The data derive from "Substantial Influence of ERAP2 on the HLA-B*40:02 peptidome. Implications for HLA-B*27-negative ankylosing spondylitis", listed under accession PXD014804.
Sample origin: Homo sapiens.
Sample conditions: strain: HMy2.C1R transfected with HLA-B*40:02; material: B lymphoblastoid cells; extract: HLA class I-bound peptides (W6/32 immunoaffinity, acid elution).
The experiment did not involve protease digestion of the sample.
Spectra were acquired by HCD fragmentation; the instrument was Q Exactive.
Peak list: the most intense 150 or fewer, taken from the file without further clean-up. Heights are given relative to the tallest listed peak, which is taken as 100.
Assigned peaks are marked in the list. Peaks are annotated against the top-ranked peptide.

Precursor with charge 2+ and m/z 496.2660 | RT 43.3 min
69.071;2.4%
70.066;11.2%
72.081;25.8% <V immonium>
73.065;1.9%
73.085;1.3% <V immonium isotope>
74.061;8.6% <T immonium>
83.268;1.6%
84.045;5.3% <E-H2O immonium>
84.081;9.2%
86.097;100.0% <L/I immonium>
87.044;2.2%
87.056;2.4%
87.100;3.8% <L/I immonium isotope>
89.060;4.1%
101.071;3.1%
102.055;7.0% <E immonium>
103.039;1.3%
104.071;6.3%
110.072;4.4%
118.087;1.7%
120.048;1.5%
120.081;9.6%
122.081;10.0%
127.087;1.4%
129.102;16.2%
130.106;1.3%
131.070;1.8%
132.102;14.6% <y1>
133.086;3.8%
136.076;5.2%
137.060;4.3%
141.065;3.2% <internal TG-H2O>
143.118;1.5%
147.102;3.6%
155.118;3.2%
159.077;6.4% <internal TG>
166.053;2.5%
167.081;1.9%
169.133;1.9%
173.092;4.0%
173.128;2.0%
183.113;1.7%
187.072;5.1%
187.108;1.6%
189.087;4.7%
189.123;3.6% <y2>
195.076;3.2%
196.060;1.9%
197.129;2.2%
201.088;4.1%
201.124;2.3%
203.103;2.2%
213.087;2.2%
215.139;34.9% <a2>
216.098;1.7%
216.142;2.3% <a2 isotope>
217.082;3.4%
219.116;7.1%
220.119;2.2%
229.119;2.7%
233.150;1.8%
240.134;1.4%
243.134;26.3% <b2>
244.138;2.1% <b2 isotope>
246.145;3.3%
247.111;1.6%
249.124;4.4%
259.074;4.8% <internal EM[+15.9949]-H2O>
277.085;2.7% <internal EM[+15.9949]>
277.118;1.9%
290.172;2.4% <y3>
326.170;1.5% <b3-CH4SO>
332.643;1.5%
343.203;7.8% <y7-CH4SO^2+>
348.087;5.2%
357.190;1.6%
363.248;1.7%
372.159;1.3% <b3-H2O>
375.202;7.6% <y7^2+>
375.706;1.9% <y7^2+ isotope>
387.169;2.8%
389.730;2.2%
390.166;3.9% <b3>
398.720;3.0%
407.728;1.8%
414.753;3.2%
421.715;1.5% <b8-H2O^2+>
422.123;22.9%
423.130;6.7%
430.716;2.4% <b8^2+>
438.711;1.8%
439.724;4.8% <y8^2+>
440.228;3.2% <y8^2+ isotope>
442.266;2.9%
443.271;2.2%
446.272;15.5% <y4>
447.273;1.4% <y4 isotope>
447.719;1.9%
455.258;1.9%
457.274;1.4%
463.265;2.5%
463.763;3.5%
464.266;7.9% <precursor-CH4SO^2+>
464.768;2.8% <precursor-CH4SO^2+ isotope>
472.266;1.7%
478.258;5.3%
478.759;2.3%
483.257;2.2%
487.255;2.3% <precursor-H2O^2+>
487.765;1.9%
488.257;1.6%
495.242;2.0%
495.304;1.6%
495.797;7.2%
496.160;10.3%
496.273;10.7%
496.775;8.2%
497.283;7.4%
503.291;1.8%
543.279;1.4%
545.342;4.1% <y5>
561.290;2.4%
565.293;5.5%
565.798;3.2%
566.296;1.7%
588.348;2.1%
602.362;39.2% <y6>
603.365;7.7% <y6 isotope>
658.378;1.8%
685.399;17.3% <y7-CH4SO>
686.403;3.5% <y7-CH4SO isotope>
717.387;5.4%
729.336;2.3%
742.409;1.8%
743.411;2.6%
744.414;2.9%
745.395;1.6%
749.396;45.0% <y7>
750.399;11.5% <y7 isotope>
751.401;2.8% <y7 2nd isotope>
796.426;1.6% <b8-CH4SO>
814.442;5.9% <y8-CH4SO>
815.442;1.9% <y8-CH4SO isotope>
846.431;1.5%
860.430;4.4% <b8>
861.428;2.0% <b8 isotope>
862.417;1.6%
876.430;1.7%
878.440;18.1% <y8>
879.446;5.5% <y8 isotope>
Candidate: IEM[+15.9949]GVRTGL
Probability: 0.99
Also possible: -
Mods: oxidation on M3
Elemental formula: C41H74N12O14S
Calculated mass: 990.5168 Da
Share of listed intensity explained: 57%
Bond coverage: 8 of 8
Protein match: Probable E3 ubiquitin-protein ligase HERC1 (HERC1, Q15751)
Order not shown by the fragments: none